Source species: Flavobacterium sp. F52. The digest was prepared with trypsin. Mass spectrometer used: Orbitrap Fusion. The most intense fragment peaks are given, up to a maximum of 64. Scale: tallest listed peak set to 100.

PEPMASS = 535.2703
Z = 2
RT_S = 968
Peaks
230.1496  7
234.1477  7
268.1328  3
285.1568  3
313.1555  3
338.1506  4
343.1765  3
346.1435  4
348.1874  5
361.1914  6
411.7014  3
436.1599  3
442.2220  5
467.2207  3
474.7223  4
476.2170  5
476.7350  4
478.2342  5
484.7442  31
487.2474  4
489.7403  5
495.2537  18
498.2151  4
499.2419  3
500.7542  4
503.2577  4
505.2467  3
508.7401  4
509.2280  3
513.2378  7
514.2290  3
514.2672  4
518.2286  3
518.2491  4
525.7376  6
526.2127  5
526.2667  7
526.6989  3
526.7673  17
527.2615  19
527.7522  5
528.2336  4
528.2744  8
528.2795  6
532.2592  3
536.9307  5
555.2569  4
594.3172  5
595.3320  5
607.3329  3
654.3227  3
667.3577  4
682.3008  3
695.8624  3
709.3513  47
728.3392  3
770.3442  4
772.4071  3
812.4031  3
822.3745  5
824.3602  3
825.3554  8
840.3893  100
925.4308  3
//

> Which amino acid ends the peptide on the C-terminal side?
The residue is lysine (K).

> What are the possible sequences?
* TKMDVFNSK [high, 99%]

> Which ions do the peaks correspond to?
y7 = 840.3893, y6 = 709.3513, y8^2+ = 484.7442, y4 = 495.2537, precursor-NH3^2+ = 526.7673, b2 = 230.1496, y2 = 234.1477, precursor-H2O^2+ = 526.2667, b3 = 361.1914, b4 = 476.2170, y5 = 594.3172, y7-H2O = 822.3745, y3 = 348.1874, y4-NH3 = 478.2342, internal-MDV = 346.1435, b3-H2O = 343.1765, y7-H2O^2+ = 411.7014

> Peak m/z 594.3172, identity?
The ion y5 accounts for m/z 594.3172: the last 5 residues (VFNSK), charge 1+.

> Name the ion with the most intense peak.
You are looking at y7 at m/z 840.3893, which corresponds to the last 7 residues (MDVFNSK), charge 1+.

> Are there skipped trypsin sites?
n = 1; after K2.

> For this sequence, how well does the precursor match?
Error in ppm: -1.2 (calculated m/z 535.2710).